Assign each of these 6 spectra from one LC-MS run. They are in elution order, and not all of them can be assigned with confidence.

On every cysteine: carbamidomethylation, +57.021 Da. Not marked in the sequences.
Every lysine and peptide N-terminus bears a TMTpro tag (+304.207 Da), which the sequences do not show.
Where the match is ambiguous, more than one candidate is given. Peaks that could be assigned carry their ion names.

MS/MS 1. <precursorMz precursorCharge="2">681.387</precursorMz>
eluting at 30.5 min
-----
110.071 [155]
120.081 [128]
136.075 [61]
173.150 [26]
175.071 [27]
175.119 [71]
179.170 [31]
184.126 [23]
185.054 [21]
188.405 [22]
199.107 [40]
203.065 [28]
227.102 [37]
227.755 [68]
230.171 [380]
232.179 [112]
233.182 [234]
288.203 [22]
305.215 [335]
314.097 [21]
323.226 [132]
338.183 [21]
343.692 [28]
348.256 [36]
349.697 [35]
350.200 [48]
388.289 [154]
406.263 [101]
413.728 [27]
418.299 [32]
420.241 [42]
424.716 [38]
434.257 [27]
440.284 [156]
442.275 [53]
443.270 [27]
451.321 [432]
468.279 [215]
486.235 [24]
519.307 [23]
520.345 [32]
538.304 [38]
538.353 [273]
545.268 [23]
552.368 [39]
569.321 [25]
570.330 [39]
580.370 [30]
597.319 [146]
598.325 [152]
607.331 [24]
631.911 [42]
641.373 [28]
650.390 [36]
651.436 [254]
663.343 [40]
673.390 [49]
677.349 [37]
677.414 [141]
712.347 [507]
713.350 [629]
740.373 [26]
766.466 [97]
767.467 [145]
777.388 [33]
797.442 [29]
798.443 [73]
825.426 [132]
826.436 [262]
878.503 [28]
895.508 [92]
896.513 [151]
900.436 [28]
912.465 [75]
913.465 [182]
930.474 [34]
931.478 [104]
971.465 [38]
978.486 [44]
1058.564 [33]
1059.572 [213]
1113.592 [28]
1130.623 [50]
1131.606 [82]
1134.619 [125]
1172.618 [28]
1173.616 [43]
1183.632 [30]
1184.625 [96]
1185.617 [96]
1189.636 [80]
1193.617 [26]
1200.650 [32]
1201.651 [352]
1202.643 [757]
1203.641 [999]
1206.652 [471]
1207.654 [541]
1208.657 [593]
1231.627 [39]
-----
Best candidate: unassigned

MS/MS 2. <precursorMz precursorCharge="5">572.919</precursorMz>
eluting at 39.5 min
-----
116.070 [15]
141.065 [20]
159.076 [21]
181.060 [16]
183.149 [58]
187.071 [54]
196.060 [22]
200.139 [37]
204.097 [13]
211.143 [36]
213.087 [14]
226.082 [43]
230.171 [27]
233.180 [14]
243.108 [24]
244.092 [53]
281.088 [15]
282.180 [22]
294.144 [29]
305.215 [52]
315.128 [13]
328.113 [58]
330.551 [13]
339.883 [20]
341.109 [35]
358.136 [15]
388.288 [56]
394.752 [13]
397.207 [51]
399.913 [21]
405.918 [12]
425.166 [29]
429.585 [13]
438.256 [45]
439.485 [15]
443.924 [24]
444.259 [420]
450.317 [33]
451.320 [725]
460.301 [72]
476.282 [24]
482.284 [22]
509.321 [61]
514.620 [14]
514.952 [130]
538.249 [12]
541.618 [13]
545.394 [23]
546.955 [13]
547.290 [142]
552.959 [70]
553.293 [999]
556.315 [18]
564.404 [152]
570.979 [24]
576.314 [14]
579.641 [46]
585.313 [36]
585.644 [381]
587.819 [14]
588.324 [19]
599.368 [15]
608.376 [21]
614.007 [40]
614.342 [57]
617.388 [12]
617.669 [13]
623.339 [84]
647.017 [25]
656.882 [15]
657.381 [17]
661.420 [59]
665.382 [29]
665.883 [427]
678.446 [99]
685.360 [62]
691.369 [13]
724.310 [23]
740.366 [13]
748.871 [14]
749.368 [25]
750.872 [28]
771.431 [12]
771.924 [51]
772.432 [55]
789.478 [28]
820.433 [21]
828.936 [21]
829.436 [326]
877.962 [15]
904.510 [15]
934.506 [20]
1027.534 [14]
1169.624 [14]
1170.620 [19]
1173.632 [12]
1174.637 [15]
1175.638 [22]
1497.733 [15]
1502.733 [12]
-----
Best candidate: none found

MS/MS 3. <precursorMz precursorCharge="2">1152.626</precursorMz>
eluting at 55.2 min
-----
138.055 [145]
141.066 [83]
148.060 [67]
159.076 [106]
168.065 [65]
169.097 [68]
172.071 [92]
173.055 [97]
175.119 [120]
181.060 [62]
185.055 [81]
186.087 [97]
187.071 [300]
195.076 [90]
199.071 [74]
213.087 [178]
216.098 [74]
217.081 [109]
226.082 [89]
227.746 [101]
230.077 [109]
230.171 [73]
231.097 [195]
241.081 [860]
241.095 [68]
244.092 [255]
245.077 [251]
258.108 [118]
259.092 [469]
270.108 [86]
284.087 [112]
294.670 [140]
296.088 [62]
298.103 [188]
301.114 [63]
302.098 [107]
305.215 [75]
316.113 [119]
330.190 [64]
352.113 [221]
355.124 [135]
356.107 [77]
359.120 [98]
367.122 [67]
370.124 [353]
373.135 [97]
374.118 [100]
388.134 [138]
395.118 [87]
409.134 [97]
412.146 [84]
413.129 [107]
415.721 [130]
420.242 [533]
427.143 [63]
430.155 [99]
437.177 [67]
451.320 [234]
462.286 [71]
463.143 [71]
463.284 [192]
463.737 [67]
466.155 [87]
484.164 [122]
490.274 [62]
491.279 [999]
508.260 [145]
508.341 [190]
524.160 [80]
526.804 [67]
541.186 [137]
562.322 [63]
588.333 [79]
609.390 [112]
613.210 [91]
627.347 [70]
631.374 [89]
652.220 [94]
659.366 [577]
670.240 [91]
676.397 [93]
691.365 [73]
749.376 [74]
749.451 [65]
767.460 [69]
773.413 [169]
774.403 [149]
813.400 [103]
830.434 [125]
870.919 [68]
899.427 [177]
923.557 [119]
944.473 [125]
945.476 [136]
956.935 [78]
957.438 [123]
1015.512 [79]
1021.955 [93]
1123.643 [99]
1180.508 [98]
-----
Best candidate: unknown

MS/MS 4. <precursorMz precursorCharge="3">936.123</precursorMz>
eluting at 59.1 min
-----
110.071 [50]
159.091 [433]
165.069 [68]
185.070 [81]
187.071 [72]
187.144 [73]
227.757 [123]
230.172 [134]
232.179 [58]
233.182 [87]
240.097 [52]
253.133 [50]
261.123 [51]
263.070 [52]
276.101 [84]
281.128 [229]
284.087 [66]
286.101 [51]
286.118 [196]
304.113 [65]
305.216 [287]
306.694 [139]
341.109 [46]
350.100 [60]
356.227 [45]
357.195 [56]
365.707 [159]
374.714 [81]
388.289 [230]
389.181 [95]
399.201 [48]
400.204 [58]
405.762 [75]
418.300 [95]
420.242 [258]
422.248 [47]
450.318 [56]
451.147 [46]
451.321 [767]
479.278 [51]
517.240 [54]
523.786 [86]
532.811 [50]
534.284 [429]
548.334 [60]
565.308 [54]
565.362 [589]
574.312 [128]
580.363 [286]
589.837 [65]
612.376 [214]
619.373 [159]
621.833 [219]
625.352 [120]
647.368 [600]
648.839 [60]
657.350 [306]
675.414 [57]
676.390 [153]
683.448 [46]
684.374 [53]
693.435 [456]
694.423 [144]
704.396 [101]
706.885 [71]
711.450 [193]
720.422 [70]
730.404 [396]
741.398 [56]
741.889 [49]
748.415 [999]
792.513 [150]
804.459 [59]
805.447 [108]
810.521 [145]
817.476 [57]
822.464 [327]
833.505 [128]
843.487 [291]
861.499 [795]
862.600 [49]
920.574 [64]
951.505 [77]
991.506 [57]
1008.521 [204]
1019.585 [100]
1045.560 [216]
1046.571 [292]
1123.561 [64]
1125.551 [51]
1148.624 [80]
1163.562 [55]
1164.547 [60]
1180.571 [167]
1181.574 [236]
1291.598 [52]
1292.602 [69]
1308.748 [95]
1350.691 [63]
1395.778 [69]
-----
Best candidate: no confident match

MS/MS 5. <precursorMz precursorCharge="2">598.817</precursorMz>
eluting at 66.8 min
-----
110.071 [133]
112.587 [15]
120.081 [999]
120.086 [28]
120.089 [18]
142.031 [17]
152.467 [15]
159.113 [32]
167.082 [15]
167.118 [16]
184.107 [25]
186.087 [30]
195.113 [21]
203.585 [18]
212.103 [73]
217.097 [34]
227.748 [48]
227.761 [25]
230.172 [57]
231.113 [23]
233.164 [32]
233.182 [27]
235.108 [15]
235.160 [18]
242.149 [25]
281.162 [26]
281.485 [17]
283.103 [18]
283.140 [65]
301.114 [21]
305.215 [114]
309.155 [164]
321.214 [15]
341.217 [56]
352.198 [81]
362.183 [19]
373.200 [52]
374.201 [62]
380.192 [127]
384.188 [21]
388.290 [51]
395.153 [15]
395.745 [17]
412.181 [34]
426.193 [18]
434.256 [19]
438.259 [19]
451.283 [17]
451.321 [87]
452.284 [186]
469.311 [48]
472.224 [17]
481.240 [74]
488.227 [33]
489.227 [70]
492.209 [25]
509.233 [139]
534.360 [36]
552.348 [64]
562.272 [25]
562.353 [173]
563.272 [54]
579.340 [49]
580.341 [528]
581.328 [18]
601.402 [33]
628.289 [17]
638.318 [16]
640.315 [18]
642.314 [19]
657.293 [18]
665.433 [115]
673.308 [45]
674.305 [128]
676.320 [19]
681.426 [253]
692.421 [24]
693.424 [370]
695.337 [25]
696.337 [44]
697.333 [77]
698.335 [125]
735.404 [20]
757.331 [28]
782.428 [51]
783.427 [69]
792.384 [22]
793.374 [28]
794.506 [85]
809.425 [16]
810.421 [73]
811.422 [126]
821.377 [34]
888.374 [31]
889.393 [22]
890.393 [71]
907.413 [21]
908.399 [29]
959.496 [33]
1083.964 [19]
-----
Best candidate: unknown

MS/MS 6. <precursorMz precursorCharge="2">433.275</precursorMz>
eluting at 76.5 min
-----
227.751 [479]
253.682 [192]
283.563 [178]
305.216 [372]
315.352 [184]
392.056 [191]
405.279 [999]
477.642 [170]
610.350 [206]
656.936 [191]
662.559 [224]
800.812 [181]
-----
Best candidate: no confident match

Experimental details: Organism of origin: Homo sapiens. Sample conditions: material: cells. Protease: trypsin. Fragmented using HCD.